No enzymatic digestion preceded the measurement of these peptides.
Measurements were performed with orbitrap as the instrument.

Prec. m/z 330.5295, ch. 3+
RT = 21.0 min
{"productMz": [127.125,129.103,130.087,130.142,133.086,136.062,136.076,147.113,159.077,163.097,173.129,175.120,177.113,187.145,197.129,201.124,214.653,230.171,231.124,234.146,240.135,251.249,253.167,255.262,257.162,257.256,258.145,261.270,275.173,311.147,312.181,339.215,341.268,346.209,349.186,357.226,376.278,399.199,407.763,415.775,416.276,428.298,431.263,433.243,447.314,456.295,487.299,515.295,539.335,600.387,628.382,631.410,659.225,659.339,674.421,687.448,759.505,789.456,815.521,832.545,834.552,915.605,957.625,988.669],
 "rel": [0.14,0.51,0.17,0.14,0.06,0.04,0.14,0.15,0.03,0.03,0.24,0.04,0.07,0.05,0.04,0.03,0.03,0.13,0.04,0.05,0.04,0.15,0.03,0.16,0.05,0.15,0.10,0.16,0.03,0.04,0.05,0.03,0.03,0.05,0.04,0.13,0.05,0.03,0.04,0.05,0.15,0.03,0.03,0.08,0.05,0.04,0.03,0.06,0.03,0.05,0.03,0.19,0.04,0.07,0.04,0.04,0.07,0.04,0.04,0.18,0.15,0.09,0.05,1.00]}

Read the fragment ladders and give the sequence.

Precursor m/z 330.5295, charge 3+, neutral mass 988.567 Da.

Series: y; read from: C-terminus; start: water plus a proton (19.018):
y1 147.113: +128.095 = K
y2 275.173: +128.060 = Q
y3 346.209: +71.036 = A
y4 433.243: +87.034 = S
y ion 789.456: +356.213 = residues not identified by this step
Last y -> MH+ (whole peptide): 200.12 = a gap consistent with L/I + S, or T + V

Here is the b series, read from the N-terminus and starting from a proton (1.007):
b2 201.124: +200.117 = a gap consistent with L/I + S, or T + V
b3 357.226: +156.102 = R
b4 456.295: +99.069 = V

Between the cleavages of b 456.295 and y 433.243, by the precursor mass: 101.04 = T

The steps fix [200.117 Da]RVTSAQK, where a mass stands for residues that they leave open.

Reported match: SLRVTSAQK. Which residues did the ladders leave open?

Gap 200.117 -> SL (200.116)
The peptide's calculated mass is 988.567 Da.

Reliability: 0.99
Ions assigned: 129.103 (y(1)-H2O) | 130.087 (y(1)-NH3) | 147.113 (y(1)) | 173.129 (a(2)) | 201.124 (b(2)) | 257.162 (y(2)-H2O) | 258.145 (y(2)-NH3) | 275.173 (y(2)) | 339.215 (b(3)-H2O) | 346.209 (y(3)) | 357.226 (b(3)) | 428.298 (a(4)) | 433.243 (y(4)) | 456.295 (b(4)) | 539.335 (b(5)-H2O) | 789.456 (y(7))